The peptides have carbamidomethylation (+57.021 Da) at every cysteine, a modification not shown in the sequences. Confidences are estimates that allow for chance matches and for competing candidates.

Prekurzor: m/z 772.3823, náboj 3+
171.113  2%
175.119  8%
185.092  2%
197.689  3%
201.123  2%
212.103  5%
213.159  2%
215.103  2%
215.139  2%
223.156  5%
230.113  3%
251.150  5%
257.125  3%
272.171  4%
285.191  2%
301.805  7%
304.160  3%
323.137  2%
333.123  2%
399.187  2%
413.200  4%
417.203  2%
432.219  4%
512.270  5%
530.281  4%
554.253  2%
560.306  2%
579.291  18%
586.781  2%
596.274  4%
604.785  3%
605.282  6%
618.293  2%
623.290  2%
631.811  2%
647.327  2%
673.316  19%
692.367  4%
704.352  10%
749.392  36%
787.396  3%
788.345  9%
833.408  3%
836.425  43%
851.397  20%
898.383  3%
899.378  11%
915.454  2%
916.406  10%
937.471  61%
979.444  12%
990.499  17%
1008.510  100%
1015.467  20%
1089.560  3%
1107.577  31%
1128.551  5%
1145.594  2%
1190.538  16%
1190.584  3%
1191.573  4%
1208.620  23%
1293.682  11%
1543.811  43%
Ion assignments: 171.11 -> internal VA; 175.12 -> y(1); 201.12 -> internal TV; 212.10 -> internal QT-H2O; 230.11 -> internal QT; 257.13 -> internal QQ; 285.19 -> b(3); 304.16 -> y(2); 333.12 -> internal GM[Oxidation]Q; 417.20 -> b(9)-H2O^2; 432.22 -> y(3); 554.25 -> b(11)^2; 560.31 -> b(6); 579.29 -> y(4); 596.27 -> b(12)-NH3^2; 604.79 -> b(12)^2; 647.33 -> b(7); 692.37 -> y(5); 704.35 -> b(8); 749.39 -> y(6); 787.40 -> b(9)-CH4SO; 836.43 -> y(7); 851.40 -> b(9); 915.45 -> b(10)-CH4SO; 937.47 -> y(8); 979.44 -> b(10); 990.50 -> y(9)-H2O; 1008.51 -> y(9); 1089.56 -> y(10)-H2O; 1107.58 -> y(10); 1190.54 -> b(12)-H2O; 1208.62 -> y(11)
Leading candidate: KGVSSTSGM[Oxidation]QQTVATSGLFQER (99%)
Chemical formula: C95H159N29O36S | Calculated monoisotopic mass: 2314.1223 Da | Precursor mass error: +1.2 ppm | Intensity explained: 69% | Bonds covered: 17 of 21 | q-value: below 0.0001 | Protein's organism: Sordaria macrospora | Order taken from the database: K1-V3, S4-T6

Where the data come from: The material is from Sordaria macrospora. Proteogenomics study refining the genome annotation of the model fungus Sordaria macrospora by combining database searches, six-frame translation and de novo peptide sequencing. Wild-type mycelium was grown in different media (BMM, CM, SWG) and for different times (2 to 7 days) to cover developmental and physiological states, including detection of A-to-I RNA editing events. Recorded for this sample: strain: R19027 (wild type); genotype: wild type; genome: PRJNA391581; material: mycelium; time: 7 days; medium: BMM liquid medium; method: trypsin digestion, pH 8. Peptides were produced with trypsin as the protease.